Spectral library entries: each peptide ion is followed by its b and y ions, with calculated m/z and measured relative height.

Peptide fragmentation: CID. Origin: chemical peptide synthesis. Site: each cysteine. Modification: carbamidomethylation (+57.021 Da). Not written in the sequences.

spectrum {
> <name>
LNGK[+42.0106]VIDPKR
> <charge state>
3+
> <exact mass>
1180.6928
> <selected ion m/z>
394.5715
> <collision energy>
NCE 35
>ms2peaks
175.119 Th / 80 y1; 200.637 Th / 680 y3(2+); 228.134 Th / 140 b2; 258.150 Th / 40 y4(2+); 285.156 Th / 20 b3
303.214 Th / 60 y2; 314.692 Th / 50 y5(2+); 334.211 Th / 10 b6(2+); 364.227 Th / 90 y6(2+); 400.267 Th / 60 y3
449.279 Th / 40 y7(2+); 455.261 Th / 20 b4; 477.790 Th / 1000 y8(2+); 504.298 Th / 80 b9(2+); 515.294 Th / 40 y4
534.812 Th / 520 y9(2+); 554.330 Th / 40 b5; 628.378 Th / 30 y5; 727.446 Th / 20 y6; 782.441 Th / 80 b7
}

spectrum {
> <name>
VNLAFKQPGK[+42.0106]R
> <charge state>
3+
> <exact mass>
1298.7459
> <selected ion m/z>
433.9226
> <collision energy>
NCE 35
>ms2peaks
214.119 Th / 340 b2; 250.153 Th / 190 y4(2+); 314.182 Th / 20 y5(2+); 327.203 Th / 200 b3; 337.205 Th / 10 b6(2+)
378.230 Th / 100 y6(2+); 398.240 Th / 70 b4; 401.235 Th / 140 b7(2+); 402.246 Th / 50 y3; 451.764 Th / 460 y7(2+)
487.283 Th / 1000 y8(2+); 499.299 Th / 350 y4; 543.825 Th / 950 y9(2+); 600.846 Th / 350 y10(2+); 627.357 Th / 30 y5
673.403 Th / 80 b6; 801.462 Th / 40 b7
}

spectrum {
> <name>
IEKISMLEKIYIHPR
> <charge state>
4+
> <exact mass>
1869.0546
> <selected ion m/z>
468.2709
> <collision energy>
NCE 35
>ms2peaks
175.119 Th / 20 y1; 205.119 Th / 20 y3(2+); 243.134 Th / 80 b2; 272.172 Th / 160 y2; 343.193 Th / 30 y5(2+)
371.229 Th / 30 b3; 390.233 Th / 50 y9(3+); 395.902 Th / 40 b10(3+); 399.735 Th / 40 y6(2+); 408.238 Th / 100 b7(2+)
409.231 Th / 110 y3; 433.913 Th / 20 y10(3+); 450.256 Th / 40 b11(3+); 484.313 Th / 20 b4; 500.618 Th / 70 y12(3+)
522.315 Th / 70 y4; 528.303 Th / 70 y8(2+); 533.637 Th / 110 b13(3+); 543.317 Th / 1000 y13(3+); 571.345 Th / 30 b5
584.846 Th / 80 y9(2+); 586.331 Th / 240 y14(3+); 593.349 Th / 40 b10(2+); 650.366 Th / 60 y10(2+); 674.881 Th / 40 b11(2+)
685.378 Th / 140 y5; 693.882 Th / 210 y11(2+); 702.385 Th / 40 b6; 731.423 Th / 60 b12(2+); 750.424 Th / 140 y12(2+)
798.462 Th / 40 y6; 815.470 Th / 10 b7; 944.512 Th / 10 b8
}

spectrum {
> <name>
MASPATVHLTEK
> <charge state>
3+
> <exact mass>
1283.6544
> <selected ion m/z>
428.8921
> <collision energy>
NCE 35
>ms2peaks
203.085 Th / 100 b2; 290.117 Th / 40 b3; 314.177 Th / 20 y5(2+); 377.203 Th / 30 y3; 414.235 Th / 20 y7(2+)
449.753 Th / 30 y8(2+); 490.287 Th / 20 y4; 498.280 Th / 310 y9(2+); 541.796 Th / 1000 y10(2+); 559.254 Th / 10 b6
577.314 Th / 350 y11(2+); 627.346 Th / 20 y5
}

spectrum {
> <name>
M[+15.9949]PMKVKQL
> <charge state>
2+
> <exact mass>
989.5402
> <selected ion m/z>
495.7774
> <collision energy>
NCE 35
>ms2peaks
244.166 Th / 11 y4(2+); 245.095 Th / 56 b2; 260.160 Th / 79 y2; 308.213 Th / 22 y5(2+); 366.201 Th / 67 b6(2+)
373.733 Th / 45 y6(2+); 376.136 Th / 112 b3; 388.255 Th / 79 y3; 422.260 Th / 79 y7(2+); 430.230 Th / 832 b7(2+)
487.324 Th / 1000 y4; 504.231 Th / 22 b4; 603.299 Th / 101 b5; 615.419 Th / 112 y5; 731.394 Th / 225 b6
746.459 Th / 90 y6; 843.512 Th / 67 y7; 859.453 Th / 11 b7
}

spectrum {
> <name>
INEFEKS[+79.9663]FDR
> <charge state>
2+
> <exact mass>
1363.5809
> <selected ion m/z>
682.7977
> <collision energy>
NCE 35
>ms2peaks
228.134 Th / 250 b2; 290.146 Th / 100 y2; 357.177 Th / 440 b3; 366.657 Th / 30 y5(2+); 381.195 Th / 110 b6(2+)
431.179 Th / 120 y6(2+); 437.214 Th / 730 y3; 464.694 Th / 120 b7(2+); 504.245 Th / 460 b4; 538.228 Th / 90 b8(2+)
569.234 Th / 640 y8(2+); 595.742 Th / 230 b9(2+); 604.213 Th / 350 y4; 626.256 Th / 1000 y9(2+); 732.308 Th / 250 y5
761.383 Th / 760 b6; 861.350 Th / 140 y6; 928.381 Th / 100 b7; 1008.419 Th / 280 y7; 1075.450 Th / 70 b8
1137.461 Th / 70 y8; 1190.477 Th / 370 b9; 1251.504 Th / 20 y9
}

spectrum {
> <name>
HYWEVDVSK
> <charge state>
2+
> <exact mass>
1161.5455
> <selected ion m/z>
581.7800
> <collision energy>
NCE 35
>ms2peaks
234.145 Th / 80 y2; 274.158 Th / 20 y5(2+); 301.130 Th / 580 b2; 333.213 Th / 230 y3; 358.164 Th / 10 b5(2+)
415.677 Th / 20 b6(2+); 431.719 Th / 20 y7(2+); 448.240 Th / 50 y4; 465.211 Th / 20 b7(2+); 487.209 Th / 50 b3
508.727 Th / 60 b8(2+); 513.251 Th / 40 y8(2+); 547.309 Th / 120 y5; 616.251 Th / 90 b4; 676.351 Th / 160 y6
715.320 Th / 50 b5; 830.347 Th / 290 b6; 862.430 Th / 1000 y7; 929.415 Th / 120 b7; 1016.447 Th / 90 b8
1025.494 Th / 340 y8
}

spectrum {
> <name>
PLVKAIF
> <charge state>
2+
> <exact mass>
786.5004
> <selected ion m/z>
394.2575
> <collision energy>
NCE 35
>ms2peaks
166.086 Th / 350 y1; 211.144 Th / 320 b2; 279.170 Th / 40 y2; 310.213 Th / 70 b3; 311.718 Th / 450 b6(2+)
345.731 Th / 20 y6(2+); 350.207 Th / 30 y3; 438.307 Th / 50 b4; 478.302 Th / 90 y4; 509.345 Th / 90 b5
577.371 Th / 1000 y5; 622.429 Th / 520 b6; 690.455 Th / 190 y6
}

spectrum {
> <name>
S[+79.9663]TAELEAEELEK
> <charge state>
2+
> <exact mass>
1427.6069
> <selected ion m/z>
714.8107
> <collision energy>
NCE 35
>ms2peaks
269.053 Th / 30 b2; 276.155 Th / 50 y2; 340.090 Th / 80 b3; 359.685 Th / 10 y6(2+); 389.239 Th / 90 y3
469.133 Th / 160 b4; 480.748 Th / 30 y8(2+); 518.282 Th / 180 y4; 545.269 Th / 30 y9(2+); 580.788 Th / 60 y10(2+)
582.217 Th / 1000 b5; 647.325 Th / 210 y5; 718.362 Th / 60 y6; 782.297 Th / 30 b7; 847.404 Th / 470 y7
911.339 Th / 30 b8; 960.488 Th / 420 y8; 1040.382 Th / 20 b9; 1089.531 Th / 270 y9; 1153.466 Th / 20 b10
1160.568 Th / 50 y10; 1282.509 Th / 70 b11
}

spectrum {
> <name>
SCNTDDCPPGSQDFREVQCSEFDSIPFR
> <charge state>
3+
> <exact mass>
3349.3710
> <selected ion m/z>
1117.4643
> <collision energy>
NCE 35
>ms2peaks
367.695 Th / 10 y6(2+); 419.240 Th / 120 y3; 463.161 Th / 10 b4; 532.324 Th / 10 y4; 578.188 Th / 20 b5
619.356 Th / 90 y5; 629.282 Th / 20 y10(2+); 693.214 Th / 60 b6; 734.383 Th / 40 y6; 807.367 Th / 20 y13(2+)
853.245 Th / 90 b7; 869.333 Th / 30 b15(2+); 881.452 Th / 70 y7; 885.417 Th / 60 y14(2+); 933.854 Th / 40 b16(2+)
950.298 Th / 40 b8; 958.952 Th / 150 y15(2+); 983.389 Th / 70 b17(2+); 1010.494 Th / 60 y8; 1016.465 Th / 130 y16(2+)
1047.351 Th / 50 b9; 1080.494 Th / 120 y17(2+); 1097.526 Th / 70 y9; 1104.372 Th / 30 b10; 1152.521 Th / 120 y19(2+)
1170.949 Th / 20 b20(2+); 1191.404 Th / 30 b11; 1201.047 Th / 190 y20(2+); 1235.471 Th / 50 b21(2+); 1249.574 Th / 1000 y21(2+)
1257.557 Th / 70 y10; 1309.005 Th / 20 b22(2+); 1319.463 Th / 20 b12; 1329.589 Th / 250 y22(2+); 1366.518 Th / 60 b23(2+)
1385.615 Th / 90 y11; 1387.103 Th / 170 y23(2+); 1410.034 Th / 30 b24(2+); 1434.490 Th / 40 b13; 1444.616 Th / 130 y24(2+)
1466.576 Th / 120 b25(2+); 1484.684 Th / 30 y12; 1495.140 Th / 90 y25(2+); 1515.103 Th / 10 b26(2+); 1552.161 Th / 30 y26(2+)
1588.637 Th / 20 b27(2+); 1613.726 Th / 10 y13
}

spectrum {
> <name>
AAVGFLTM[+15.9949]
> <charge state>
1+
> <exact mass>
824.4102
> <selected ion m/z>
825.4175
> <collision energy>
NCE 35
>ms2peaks
267.101 Th / 140 y2; 299.171 Th / 10 b4; 380.185 Th / 290 y3; 446.240 Th / 210 b5; 527.253 Th / 170 y4
559.324 Th / 1000 b6; 584.275 Th / 390 y5; 660.372 Th / 850 b7; 683.343 Th / 780 y6; 754.380 Th / 60 y7
}

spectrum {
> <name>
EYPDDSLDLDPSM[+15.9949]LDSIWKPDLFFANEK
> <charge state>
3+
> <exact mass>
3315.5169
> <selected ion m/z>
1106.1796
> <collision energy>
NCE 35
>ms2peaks
604.819 Th / 26 y10(2+); 797.917 Th / 51 y13(2+); 820.336 Th / 26 b7; 855.430 Th / 26 y14(2+); 868.456 Th / 26 y7
911.972 Th / 51 y15(2+); 1048.447 Th / 77 b9; 1077.532 Th / 1000 y18(2+); 1080.536 Th / 154 y9; 1135.046 Th / 487 y19(2+)
1163.474 Th / 51 b10; 1191.588 Th / 308 y20(2+); 1208.631 Th / 26 y10; 1249.101 Th / 487 y21(2+); 1305.643 Th / 180 y22(2+)
1349.159 Th / 154 y23(2+); 1394.710 Th / 26 y11; 1406.673 Th / 77 y24(2+); 1464.186 Th / 51 y25(2+); 1512.713 Th / 180 y26(2+)
}

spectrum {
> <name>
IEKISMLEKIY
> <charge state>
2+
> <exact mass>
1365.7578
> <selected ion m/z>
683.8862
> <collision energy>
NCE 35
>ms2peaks
243.134 Th / 70 b2; 295.165 Th / 90 y2; 371.229 Th / 120 b3; 398.717 Th / 10 y6(2+); 423.260 Th / 100 y3
442.233 Th / 10 y7(2+); 472.760 Th / 130 b8(2+); 484.313 Th / 310 b4; 498.775 Th / 20 y8(2+); 536.807 Th / 170 b9(2+)
552.303 Th / 130 y4; 562.823 Th / 290 y9(2+); 571.345 Th / 100 b5; 593.349 Th / 1000 b10(2+); 627.344 Th / 130 y10(2+)
665.387 Th / 320 y5; 702.385 Th / 280 b6; 796.427 Th / 90 y6; 815.470 Th / 250 b7; 883.459 Th / 410 y7
944.512 Th / 370 b8; 996.543 Th / 180 y8; 1072.607 Th / 380 b9; 1124.638 Th / 90 y9; 1185.691 Th / 70 b10
}

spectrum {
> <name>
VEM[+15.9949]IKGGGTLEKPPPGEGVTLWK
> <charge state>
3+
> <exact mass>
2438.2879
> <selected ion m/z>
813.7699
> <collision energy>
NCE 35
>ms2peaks
333.192 Th / 40 y2; 366.191 Th / 10 b7(2+); 376.154 Th / 80 b3; 446.276 Th / 20 y3; 489.238 Th / 60 b4
493.769 Th / 80 y9(2+); 501.768 Th / 20 b10(2+); 542.295 Th / 190 y10(2+); 547.324 Th / 30 y4; 566.289 Th / 20 b11(2+)
590.822 Th / 1000 y11(2+); 617.333 Th / 50 b5; 630.337 Th / 50 b12(2+); 646.392 Th / 40 y5; 654.869 Th / 80 y12(2+)
674.354 Th / 10 b6; 678.863 Th / 150 b13(2+); 703.414 Th / 30 y6; 719.390 Th / 30 y13(2+); 727.390 Th / 30 b14(2+)
731.376 Th / 50 b7; 775.916 Th / 70 b15(2+); 788.397 Th / 30 b8; 804.427 Th / 250 b16(2+); 826.456 Th / 20 y15(2+)
854.967 Th / 30 y16(2+); 868.948 Th / 30 b17(2+); 883.478 Th / 30 y17(2+); 889.478 Th / 40 y8; 897.459 Th / 30 b18(2+)
911.989 Th / 240 y18(2+); 946.993 Th / 20 b19(2+); 976.036 Th / 200 y19(2+); 986.531 Th / 130 y9; 997.517 Th / 30 b20(2+)
1002.529 Th / 60 b10; 1032.578 Th / 70 y20(2+); 1054.059 Th / 110 b21(2+); 1083.583 Th / 190 y10; 1106.096 Th / 20 y21(2+)
1131.571 Th / 170 b11; 1147.099 Th / 20 b22(2+); 1180.636 Th / 500 y11; 1259.666 Th / 300 b12
}